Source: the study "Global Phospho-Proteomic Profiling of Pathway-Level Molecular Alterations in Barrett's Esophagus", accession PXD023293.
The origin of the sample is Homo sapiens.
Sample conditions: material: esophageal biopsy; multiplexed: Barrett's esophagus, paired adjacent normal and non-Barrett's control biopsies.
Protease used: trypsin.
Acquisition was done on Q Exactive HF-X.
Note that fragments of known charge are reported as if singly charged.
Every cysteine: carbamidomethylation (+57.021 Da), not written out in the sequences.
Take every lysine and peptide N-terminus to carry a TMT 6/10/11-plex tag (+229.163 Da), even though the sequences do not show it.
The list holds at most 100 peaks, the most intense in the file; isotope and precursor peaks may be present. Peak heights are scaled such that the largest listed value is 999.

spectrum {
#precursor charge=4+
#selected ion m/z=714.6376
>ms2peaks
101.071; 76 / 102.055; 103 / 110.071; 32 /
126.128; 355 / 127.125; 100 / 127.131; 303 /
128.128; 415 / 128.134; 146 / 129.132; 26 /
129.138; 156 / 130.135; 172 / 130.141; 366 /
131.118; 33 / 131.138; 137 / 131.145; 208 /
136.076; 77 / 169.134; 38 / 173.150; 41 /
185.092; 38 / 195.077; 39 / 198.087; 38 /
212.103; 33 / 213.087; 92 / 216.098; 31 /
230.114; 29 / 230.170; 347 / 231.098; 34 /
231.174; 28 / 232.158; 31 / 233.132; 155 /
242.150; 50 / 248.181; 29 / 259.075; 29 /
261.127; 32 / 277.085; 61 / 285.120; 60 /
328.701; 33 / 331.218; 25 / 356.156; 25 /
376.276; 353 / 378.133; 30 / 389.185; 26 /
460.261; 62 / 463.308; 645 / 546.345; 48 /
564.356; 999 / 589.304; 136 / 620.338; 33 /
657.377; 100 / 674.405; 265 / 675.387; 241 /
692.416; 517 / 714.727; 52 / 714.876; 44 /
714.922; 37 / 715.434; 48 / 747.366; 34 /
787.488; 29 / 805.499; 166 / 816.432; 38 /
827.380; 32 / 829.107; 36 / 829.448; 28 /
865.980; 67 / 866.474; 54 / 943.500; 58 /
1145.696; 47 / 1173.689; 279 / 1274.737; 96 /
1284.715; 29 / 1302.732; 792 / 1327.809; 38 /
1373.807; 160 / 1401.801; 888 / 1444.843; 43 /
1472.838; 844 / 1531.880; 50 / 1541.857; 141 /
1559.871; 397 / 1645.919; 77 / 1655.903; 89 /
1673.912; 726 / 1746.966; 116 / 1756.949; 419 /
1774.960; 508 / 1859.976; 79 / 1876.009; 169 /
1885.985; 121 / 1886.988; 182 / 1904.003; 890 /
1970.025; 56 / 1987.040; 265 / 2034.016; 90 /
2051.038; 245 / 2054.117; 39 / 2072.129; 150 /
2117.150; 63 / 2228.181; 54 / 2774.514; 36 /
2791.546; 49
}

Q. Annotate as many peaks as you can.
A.
376.276: y1
463.308: y2
232.158: y2(2+)
564.356: y3
692.416: y4
805.499: y5
331.218: b1
460.261: b2
589.304: b3
816.432: b5
1173.689: b6
1302.732: b7
1401.801: b8
1472.838: b9
1559.871: b10
1673.912: b11
1774.960: b12
1904.003: b13
2051.038: b14
546.345: y3-18
674.405: y4-18
675.387: y4-17
787.488: y5-18
1284.715: b7-18
1541.857: b10-18
1655.903: b11-18
1756.949: b12-18
1885.985: b13-18
1886.988: b13-17
943.500: b13-18(2+)
1987.040: b14-64
2034.016: b14-17
2228.181: b16-64
1145.696: a6
1274.737: a7
1373.807: a8
1444.843: a9
1531.880: a10
1645.919: a11
1746.966: a12
1876.009: a13
198.087: internal-NT-18
212.103: internal-QT-18
213.087: internal-TE-18
216.098: internal-NT
230.114: internal-QT
231.098: internal-TE
233.132: internal-M[Oxidation]I-28
242.150: internal-IQ
259.075: internal-EM[Oxidation]-18
261.127: internal-M[Oxidation]I
277.085: internal-EM[Oxidation]
378.133: internal-TEM[Oxidation]
389.185: internal-M[Oxidation]IQ
101.071: Imm-Q
102.055: Imm-E
230.170: cleaved tag
126.128: reporter
127.125: reporter
127.131: reporter
128.128: reporter
128.134: reporter
129.132: reporter
129.138: reporter
130.135: reporter
130.141: reporter
131.138: reporter
131.145: reporter
231.174: cleaved tag iso1

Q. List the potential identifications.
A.
* TEELNKEVASNTEM[Oxidation]IQTSK, high, 99%

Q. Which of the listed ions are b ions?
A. b1, b2, b3, b5, b6, b7, b8, b9, b10, b11, b12, b13 and b14.

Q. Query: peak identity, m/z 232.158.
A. Assignment for m/z 232.158: y2(2+), i.e. the last 2 residues (SK), charge 2+.

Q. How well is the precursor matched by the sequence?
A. Using the theoretical m/z of 714.6373, one obtains an error of +0.4 ppm.

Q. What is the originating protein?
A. Keratin, type I cytoskeletal 15 (KRT15, P19012), residues 301 to 319.